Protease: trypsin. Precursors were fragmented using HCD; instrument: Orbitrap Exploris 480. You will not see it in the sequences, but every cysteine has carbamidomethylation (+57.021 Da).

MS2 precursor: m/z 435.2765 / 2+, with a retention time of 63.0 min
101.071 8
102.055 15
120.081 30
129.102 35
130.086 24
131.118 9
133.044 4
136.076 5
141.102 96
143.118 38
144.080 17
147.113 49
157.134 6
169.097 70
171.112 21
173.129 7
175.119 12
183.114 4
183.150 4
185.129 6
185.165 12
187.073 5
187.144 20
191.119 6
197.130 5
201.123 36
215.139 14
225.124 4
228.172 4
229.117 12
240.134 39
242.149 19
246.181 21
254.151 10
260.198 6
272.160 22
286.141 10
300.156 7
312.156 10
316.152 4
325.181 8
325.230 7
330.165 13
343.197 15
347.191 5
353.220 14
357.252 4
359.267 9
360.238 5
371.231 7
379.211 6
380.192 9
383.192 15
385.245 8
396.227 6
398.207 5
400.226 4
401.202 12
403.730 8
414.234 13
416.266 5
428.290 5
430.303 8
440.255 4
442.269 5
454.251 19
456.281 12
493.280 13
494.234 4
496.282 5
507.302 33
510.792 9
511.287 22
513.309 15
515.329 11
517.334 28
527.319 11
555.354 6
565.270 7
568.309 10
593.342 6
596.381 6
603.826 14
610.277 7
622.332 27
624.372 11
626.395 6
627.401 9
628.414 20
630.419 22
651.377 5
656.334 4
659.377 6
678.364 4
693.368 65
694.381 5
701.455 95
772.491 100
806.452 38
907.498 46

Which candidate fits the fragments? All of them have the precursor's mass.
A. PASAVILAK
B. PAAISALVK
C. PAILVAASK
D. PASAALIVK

Choose B, PAAISALVK. Per candidate, the matched b and y ions number 4 for A, 14 for B, 4 for C and 9 for D.

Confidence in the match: firm
Matched peaks: y1 (147.113), y2 (246.181), y3 (359.267), y4 (430.303), y5 (517.334), y6 (630.419), y7 (701.455), y8 (772.491), b2 (169.097), b3 (240.134), b4 (353.220), b5 (440.255), b6 (511.287), b7 (624.372), y1-H2O (129.102), y1-NH3 (130.086), y2-H2O (228.172), b6-H2O (493.280), a2 (141.102), internal AIS-H2O (254.151), internal AIS (272.160), internal AAIS (343.197), internal SALV (371.231), internal ISAL (385.245)